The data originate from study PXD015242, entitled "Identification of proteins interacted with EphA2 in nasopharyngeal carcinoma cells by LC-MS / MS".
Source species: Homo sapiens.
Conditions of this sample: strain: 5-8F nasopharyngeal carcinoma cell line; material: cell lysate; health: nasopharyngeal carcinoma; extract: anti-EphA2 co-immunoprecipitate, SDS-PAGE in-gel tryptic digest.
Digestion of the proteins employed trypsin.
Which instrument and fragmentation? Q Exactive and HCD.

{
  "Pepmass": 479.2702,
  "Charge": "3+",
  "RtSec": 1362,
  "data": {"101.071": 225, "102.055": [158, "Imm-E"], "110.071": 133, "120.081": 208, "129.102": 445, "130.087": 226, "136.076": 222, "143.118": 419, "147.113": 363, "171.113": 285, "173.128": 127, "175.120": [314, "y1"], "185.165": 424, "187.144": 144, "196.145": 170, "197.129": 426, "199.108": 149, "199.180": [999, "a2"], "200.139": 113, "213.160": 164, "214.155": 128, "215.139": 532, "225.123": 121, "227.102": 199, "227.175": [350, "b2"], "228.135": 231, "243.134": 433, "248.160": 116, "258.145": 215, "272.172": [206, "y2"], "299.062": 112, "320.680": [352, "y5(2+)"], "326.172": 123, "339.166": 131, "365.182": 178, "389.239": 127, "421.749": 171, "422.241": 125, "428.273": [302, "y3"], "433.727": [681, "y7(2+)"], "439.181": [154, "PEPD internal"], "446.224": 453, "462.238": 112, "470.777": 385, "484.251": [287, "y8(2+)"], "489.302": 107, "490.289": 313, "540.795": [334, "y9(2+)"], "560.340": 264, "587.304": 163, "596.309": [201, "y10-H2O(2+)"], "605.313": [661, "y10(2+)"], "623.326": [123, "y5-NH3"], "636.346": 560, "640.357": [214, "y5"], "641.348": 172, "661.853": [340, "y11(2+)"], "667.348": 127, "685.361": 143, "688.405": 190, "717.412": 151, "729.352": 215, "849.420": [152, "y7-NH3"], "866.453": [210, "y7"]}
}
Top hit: ILELTPEPDRPR
Match confidence: 99%
Other contenders: none close
Chemical formula: C63H106N18O20
Theoretical neutral mass: 1434.7831 Da
Share of listed intensity explained: 36%
Protein: Cyclin-dependent kinase 13 (CDK13, Q14004)
Position in protein: 1242-1253
Protein's organism: Homo sapiens
Precursor neutral mass: 1434.789 Da
Order not shown by the fragments: P6-E7, P8-D9